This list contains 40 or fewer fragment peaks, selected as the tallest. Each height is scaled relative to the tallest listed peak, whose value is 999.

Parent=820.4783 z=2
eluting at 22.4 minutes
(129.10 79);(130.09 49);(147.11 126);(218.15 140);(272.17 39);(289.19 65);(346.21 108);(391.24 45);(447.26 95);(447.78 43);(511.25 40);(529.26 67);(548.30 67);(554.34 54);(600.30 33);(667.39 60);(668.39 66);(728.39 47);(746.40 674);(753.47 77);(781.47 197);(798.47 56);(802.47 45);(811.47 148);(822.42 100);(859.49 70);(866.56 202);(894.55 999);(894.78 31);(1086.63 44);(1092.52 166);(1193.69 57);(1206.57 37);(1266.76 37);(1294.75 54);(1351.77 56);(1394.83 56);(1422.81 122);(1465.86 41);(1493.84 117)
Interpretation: ARAAAINIIPTTTGAAK
Reliability: very strong
Molecular formula: C71H126N22O22 | Error: +0.2 ppm | Intensity explained: 83% | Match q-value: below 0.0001 | Measured neutral mass: 1638.942 Da
Fragment assignments: 147.11 y1, 218.15 y2, 289.19 y3, 346.21 y4, 447.26 y5, 746.40 y8, 859.49 y9, 554.34 b6, 668.39 b7, 781.47 b8, 391.24 b8^2, 894.55 b9, 447.78 b9^2, 1193.69 b12, 1294.75 b13, 1351.77 b14, 1422.81 b15, 1493.84 b16, 129.10 y1-H2O, 130.09 y1-NH3, 728.39 y8-H2O, 667.39 b14-H2O^2, 753.47 a8, 866.56 a9, 811.47 prec-H2O^2, 529.26 internal PTTTGA

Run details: This sample is of Akkermansia muciniphila ATCC BAA-835 origin. Digested with trypsin. How were the spectra acquired? On Orbitrap Exploris 480, using HCD.